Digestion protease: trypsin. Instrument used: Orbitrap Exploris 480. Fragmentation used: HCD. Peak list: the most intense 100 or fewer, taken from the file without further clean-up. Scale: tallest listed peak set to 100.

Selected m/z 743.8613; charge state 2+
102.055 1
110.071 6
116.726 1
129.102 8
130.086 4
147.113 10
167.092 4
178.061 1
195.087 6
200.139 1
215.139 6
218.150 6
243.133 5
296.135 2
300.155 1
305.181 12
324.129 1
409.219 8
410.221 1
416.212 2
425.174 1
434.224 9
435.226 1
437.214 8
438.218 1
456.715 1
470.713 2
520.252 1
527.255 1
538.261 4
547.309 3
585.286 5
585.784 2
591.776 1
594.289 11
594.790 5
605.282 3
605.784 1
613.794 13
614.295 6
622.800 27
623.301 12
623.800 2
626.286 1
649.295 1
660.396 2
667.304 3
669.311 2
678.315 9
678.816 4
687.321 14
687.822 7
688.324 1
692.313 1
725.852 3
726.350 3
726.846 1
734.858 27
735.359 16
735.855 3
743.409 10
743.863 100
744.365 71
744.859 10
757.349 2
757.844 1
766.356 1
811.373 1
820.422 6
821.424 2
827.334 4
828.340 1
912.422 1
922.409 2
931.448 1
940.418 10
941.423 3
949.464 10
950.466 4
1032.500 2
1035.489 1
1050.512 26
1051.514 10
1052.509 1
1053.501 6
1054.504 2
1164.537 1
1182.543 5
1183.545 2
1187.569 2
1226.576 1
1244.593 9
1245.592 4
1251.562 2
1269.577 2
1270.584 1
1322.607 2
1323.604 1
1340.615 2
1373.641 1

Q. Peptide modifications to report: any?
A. Yes, the peptide is modified: carbamidomethylation on C7.

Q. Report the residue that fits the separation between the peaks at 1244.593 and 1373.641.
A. The two peaks differ by 129.048; this matches glutamate (E), residue mass 129.043.

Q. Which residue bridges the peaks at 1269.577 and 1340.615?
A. Observed difference: 71.038. Matching residue: alanine (A). Residue mass: 71.037.

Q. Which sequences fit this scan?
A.
1. IEGHTEC(cam)LIESAK	0.99

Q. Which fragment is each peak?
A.
mz,ion
102.06,immonium E
110.07,immonium H
129.10,y1-H2O
130.09,y1-NH3
147.11,y1
167.09,int(GH-CO)
195.09,int(GH)
200.14,y2-H2O
215.14,a2
218.15,y2
243.13,b2
296.14,int(GHT)
300.16,b3
305.18,y3
324.13,int(EGH)
409.22,a4
410.22,a4 13C
416.21,y4-H2O
434.22,y4
435.23,y4 13C
437.21,b4
438.22,b4 13C
470.71,b8++
520.25,b5-H2O
527.26,b9++
538.26,b5
547.31,y5
585.29,y10-H2O++
585.78,y10-H2O++ 13C
591.78,b10++
594.29,y10++
594.79,y10++ 13C
613.79,y11-H2O++
614.30,y11-H2O++ 13C
622.80,y11++
623.30,y11++ 13C
623.80,y11++ 13C2
626.29,b11-H2O++
649.30,b6-H2O
660.40,y6
667.30,b6
678.32,y12-H2O++
678.82,y12-H2O++ 13C
687.32,y12++
687.82,y12++ 13C
688.32,y12++ 13C2
734.86,precursor-H2O++
735.36,precursor-H2O++ 13C
735.86,precursor-H2O++ 13C2
743.86,precursor++
744.37,precursor++ 13C
820.42,y7
821.42,y7 13C
827.33,b7
828.34,b7 13C
912.42,a8
922.41,b8-H2O
931.45,y8-H2O
940.42,b8
941.42,b8 13C
949.46,y8
950.47,y8 13C
1032.50,y9-H2O
1035.49,b9-H2O
1050.51,y9
1051.51,y9 13C
1052.51,y9 13C2
1053.50,b9
1054.50,b9 13C
1164.54,b10-H2O
1182.54,b10
1183.55,b10 13C
1187.57,y10
1226.58,y11-H2O
1244.59,y11
1245.59,y11 13C
1251.56,b11-H2O
1269.58,b11
1270.58,b11 13C
1322.61,b12-H2O
1323.60,b12-H2O 13C
1340.62,b12
1373.64,y12

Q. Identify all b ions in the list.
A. b2, b3, b4, b5, b6, b7, b8, b9, b10, b11 and b12.

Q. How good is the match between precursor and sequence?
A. From the calculated m/z, 743.8639, an error of -3.6 ppm follows.

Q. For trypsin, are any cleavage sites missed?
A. Count: 0.

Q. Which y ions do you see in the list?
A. y1, y2, y3, y4, y5, y6, y7, y8, y9, y10, y11 and y12.